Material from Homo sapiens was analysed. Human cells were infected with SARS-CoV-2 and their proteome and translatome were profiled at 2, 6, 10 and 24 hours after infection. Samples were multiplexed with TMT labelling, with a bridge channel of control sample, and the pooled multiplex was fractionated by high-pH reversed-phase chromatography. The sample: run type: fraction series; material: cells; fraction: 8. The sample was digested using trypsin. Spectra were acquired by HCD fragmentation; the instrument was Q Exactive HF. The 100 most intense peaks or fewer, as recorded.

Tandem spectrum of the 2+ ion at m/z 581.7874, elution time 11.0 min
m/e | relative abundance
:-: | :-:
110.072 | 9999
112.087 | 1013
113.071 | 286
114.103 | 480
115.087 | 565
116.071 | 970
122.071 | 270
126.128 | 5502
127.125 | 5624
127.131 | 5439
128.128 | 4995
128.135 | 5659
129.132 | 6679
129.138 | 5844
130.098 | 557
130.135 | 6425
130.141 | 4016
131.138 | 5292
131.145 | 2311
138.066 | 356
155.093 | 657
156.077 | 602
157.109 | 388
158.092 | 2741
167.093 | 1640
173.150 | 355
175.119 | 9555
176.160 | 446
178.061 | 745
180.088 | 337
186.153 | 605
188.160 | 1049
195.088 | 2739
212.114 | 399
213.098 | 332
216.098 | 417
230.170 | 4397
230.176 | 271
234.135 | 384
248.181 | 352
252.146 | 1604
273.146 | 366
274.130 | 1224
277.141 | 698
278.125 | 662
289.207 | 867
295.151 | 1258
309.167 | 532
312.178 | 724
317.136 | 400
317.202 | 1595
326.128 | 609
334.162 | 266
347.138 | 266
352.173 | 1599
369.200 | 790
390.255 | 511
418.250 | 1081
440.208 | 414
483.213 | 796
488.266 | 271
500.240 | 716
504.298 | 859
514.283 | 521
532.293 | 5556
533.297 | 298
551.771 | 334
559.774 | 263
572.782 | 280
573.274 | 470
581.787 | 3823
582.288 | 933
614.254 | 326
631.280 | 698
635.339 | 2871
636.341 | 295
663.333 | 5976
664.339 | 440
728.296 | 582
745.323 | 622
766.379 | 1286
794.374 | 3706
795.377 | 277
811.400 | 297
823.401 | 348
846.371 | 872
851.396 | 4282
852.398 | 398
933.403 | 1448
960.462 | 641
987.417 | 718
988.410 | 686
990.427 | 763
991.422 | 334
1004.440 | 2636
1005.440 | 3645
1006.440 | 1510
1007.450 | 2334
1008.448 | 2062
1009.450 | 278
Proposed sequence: (tmt)-STNMMGHR - 99%
Calculated monoisotopic mass: 1161.5586 Da
Error: +1.4 ppm
Bond coverage: 7 of 7
From protein: Translocation protein SEC62 (SEC62, Q99442)
Order taken from the database: none
Fragment matches:
imm(H): 110.07
y1: 175.12
tag reporter: 129.13
tag reporter: 130.14
b4: 663.33
tag reporter: 129.14
tag reporter: 128.14
tag reporter: 127.13
b3: 532.29
tag reporter: 126.13
tag reporter: 127.13
tag reporter: 131.14
tag reporter: 128.13
whole tag: 230.17
b6: 851.40
tag reporter: 130.14
parent++: 581.79
b5: 794.37
a4: 635.34
y1-NH3: 158.09
internal GH: 195.09
tag reporter: 131.15
internal GH-CO: 167.09
y3-NH3: 352.17
b1: 317.20
a5: 766.38
y2-NH3: 295.15
b2: 418.25
imm(R-NH3): 112.09
parent++ M+1: 582.29
y7: 846.37
a1: 289.21
a3: 504.30
y4-NH3: 483.21
y3: 369.20
y2: 312.18
y4: 500.24
y5: 631.28
y6: 745.32
internal MGH: 326.13
y6-NH3: 728.30
b3-H2O: 514.28
a2: 390.26
parent-NH3++: 573.27
b4 M+1: 664.34
internal TN: 216.10
b6 M+1: 852.40
y1-H2O: 157.11
a6: 823.40
y5-NH3: 614.25
b3 M+1: 533.30
a4 M+1: 636.34
parent-H2O++: 572.78
b5 M+1: 795.38
internal TNM: 347.14